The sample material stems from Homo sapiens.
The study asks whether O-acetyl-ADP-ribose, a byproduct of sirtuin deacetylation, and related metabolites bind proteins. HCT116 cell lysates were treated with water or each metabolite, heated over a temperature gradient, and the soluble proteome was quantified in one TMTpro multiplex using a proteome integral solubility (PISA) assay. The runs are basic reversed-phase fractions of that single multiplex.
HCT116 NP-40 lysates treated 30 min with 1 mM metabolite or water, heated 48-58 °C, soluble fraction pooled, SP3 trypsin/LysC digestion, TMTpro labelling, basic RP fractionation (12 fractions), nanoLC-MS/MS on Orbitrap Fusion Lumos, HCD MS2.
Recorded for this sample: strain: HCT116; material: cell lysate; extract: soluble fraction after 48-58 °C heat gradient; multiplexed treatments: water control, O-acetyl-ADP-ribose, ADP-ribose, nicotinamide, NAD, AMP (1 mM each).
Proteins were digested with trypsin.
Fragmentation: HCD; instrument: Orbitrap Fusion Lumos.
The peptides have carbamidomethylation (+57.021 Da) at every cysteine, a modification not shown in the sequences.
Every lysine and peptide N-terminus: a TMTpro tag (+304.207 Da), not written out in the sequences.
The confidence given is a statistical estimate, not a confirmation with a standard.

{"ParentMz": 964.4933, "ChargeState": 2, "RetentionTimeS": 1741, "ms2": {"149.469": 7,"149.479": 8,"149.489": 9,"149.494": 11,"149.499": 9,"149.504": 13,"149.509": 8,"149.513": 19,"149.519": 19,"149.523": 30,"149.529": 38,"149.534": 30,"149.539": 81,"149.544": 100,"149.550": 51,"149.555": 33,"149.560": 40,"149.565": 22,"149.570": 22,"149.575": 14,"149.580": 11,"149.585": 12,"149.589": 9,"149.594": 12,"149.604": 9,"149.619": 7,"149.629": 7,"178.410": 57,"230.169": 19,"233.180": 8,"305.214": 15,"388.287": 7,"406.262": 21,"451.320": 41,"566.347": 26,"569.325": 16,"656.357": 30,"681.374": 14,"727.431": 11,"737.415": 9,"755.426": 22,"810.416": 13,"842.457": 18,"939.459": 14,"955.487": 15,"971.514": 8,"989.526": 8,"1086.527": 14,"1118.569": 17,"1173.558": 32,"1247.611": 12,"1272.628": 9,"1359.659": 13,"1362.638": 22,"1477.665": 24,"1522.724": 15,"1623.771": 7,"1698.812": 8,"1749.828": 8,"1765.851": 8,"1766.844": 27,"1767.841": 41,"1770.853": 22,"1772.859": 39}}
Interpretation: TYSVSFEEDDK (confidence 0.99)
Monoisotopic mass: 1926.9708 Da | Precursor mass error: +0.7 ppm | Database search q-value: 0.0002 | Protein: Transmembrane 9 superfamily member 2 (TM9SF2, Q99805) | Location: 270-280 | Organism: Homo sapiens | Specificity: one end was not made by the enzyme | Order taken from the database: none
Annotation:
451.320  y1
1173.558  y7
656.357  b3
566.347  y2
1477.665  b10
755.426  b4
1362.638  b9
406.262  b1
842.457  b5
1118.569  b7
569.325  b2
305.214  whole tag
955.487  precursor-H2O²⁺
1522.724  y10
1086.527  y6
939.459  y5
681.374  y3
810.416  y4
1359.659  y9
1247.611  b8
727.431  a4
737.415  b4-H2O
1272.628  y8
989.526  b6
971.514  b6-H2O